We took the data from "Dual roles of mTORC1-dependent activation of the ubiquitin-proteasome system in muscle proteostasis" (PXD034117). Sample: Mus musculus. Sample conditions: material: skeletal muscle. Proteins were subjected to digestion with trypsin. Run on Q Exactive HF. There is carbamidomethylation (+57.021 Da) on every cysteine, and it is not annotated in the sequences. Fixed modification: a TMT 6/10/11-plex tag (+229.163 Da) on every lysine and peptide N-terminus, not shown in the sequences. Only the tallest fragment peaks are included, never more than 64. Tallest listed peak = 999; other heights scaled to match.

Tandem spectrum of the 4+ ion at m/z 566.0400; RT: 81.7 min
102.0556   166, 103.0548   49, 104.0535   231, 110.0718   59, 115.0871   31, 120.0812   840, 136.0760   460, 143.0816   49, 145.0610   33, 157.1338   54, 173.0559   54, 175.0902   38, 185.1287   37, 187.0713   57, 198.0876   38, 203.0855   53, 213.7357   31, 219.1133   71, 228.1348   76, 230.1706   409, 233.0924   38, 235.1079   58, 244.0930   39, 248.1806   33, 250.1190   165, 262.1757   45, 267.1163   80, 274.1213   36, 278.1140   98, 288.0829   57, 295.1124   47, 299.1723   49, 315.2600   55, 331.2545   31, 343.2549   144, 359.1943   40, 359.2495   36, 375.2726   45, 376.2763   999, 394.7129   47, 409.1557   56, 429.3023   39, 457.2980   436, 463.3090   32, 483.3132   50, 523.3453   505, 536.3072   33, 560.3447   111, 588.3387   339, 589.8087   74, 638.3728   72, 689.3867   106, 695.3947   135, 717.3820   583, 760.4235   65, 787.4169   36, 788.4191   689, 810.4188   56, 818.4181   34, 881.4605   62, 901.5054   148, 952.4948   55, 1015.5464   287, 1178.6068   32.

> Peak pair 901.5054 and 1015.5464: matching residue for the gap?
Delta = 114.0410; match: asparagine (N) (residue mass 114.0429).

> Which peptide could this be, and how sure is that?
LNMEAINYMAADGDFK
Assignment confidence: very high, 99%

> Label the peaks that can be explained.
imm(E) 102.0556
imm(M) 104.0535
internal-AA-CO 115.0871
imm(F) 120.0812
imm(Y) 136.0760
internal-AA 143.0816
internal-DG-CO 145.0610
internal-AI-CO 157.1338
internal-DG 173.0559
internal-MA-CO 175.0902
internal-AI 185.1287
internal-AD 187.0713
internal-MA 203.0855
internal-IN 228.1348
intact tag 230.1706
internal-ADG 244.0930
internal-NY-CO 250.1190
y2²⁺ 262.1757
internal-YM-CO 267.1163
internal-MAA 274.1213
internal-NY 278.1140
internal-DGD 288.0829
internal-YM 295.1124
internal-AIN 299.1723
a1 315.2600
b1 343.2549
y1-NH3 359.2495
y1 376.2763
internal-NYM 409.1557
a2 429.3023
b2 457.2980
y2 523.3453
a3 560.3447
b3 588.3387
y3 638.3728
a4 689.3867
y4 695.3947
b4 717.3820
a5 760.4235
b5 788.4191
y5 810.4188
y6 881.4605
b6 901.5054
y7 952.4948
b7 1015.5464
b8 1178.6068

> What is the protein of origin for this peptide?
Galectin-1 (Lgals1, P16045), residues 113 to 128.

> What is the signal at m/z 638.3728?
Assignment for m/z 638.3728: y3, i.e. the last 3 residues (DFK), charge 1+.

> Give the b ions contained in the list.
b1, b2, b3, b4, b5, b6, b7 and b8.